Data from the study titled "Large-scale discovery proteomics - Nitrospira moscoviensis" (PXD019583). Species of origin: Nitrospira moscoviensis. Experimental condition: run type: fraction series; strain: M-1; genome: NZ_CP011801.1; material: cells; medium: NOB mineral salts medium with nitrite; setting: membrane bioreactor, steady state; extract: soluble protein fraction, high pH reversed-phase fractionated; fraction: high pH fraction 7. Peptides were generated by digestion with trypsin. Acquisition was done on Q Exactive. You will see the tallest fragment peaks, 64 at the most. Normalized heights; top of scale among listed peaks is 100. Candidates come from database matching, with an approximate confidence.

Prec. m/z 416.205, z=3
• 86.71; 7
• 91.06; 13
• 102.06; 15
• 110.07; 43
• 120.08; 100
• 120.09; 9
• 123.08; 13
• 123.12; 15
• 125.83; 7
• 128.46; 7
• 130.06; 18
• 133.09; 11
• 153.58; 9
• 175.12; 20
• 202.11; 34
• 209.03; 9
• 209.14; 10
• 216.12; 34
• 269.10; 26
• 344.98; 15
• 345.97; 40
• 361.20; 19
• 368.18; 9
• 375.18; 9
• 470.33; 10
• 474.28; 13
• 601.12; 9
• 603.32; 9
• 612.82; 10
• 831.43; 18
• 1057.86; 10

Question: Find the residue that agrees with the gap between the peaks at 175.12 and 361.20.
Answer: Spacing 186.08 -> tryptophan (W), residue mass 186.08.

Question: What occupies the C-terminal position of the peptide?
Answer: Residue: arginine (R).

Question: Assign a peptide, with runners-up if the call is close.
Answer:
1. FMHVEELWR	0.99

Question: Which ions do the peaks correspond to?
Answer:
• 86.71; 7 [unknown]
• 91.06; 13 [unknown]
• 102.06; 15 [imm(E)]
• 110.07; 43 [imm(H)]
• 120.08; 100 [imm(F)]
• 120.09; 9 [unknown]
• 123.08; 13 [unknown]
• 123.12; 15 [unknown]
• 125.83; 7 [unknown]
• 128.46; 7 [unknown]
• 130.06; 18 [unknown]
• 133.09; 11 [unknown]
• 153.58; 9 [unknown]
• 175.12; 20 [y1]
• 202.11; 34 [unknown]
• 209.03; 9 [unknown]
• 209.14; 10 [unknown]
• 216.12; 34 [unknown]
• 269.10; 26 [unknown]
• 344.98; 15 [unknown]
• 345.97; 40 [unknown]
• 361.20; 19 [y2]
• 368.18; 9 [internal-MHV]
• 375.18; 9 [unknown]
• 470.33; 10 [unknown]
• 474.28; 13 [y3]
• 601.12; 9 [unknown]
• 603.32; 9 [y4]
• 612.82; 10 [unknown]
• 831.43; 18 [y6]
• 1057.86; 10 [unknown]